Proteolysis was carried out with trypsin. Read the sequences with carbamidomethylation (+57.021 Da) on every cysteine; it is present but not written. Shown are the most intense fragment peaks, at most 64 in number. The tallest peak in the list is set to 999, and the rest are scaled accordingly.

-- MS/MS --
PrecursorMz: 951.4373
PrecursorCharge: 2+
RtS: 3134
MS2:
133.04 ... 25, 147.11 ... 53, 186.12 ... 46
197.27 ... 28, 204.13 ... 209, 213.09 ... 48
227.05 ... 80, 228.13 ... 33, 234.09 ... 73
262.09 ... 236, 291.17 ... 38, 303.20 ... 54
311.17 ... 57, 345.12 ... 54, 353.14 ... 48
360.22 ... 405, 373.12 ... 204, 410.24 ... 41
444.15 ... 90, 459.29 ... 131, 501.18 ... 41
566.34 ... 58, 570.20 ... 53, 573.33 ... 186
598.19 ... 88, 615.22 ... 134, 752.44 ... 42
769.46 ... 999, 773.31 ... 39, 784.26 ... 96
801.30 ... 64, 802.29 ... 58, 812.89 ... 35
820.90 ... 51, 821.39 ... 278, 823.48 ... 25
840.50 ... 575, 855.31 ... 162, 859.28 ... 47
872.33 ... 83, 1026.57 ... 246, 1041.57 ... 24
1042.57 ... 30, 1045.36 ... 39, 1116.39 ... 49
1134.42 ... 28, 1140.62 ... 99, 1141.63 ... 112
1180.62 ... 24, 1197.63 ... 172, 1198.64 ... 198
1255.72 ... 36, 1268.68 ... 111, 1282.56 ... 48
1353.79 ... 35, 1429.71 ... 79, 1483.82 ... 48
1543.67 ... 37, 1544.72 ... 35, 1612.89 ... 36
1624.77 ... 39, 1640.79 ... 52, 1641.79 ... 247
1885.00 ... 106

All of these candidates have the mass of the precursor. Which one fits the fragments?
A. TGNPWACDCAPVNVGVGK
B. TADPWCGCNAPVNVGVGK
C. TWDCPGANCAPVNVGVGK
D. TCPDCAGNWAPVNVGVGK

D

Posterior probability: 99%
Annotated peaks: 769.46 -> y(8), 840.50 -> y(9), 360.22 -> y(4), 1026.57 -> y(10), 262.09 -> b(2), 204.13 -> y(2), 373.12 -> internal-CPD, 1198.64 -> y(12) M+1, 573.33 -> y(6), 1197.63 -> y(12), 615.22 -> internal-PDCAGN, 459.29 -> y(5), 1141.63 -> y(11) M+1, 1268.68 -> y(13), 1140.62 -> y(11), 444.15 -> internal-PDCA, 234.09 -> a(2), 311.17 -> internal-PVN, 303.20 -> y(3), 147.11 -> y(1), 1640.79 -> y(16), 820.90 -> y(16)++, 1116.39 -> b(10)-NH3, 213.09 -> internal-PD, 186.12 -> y(2)-H2O, 501.18 -> internal-PDCAG, 410.24 -> internal-PVNV, 133.04 -> C(cam) immonium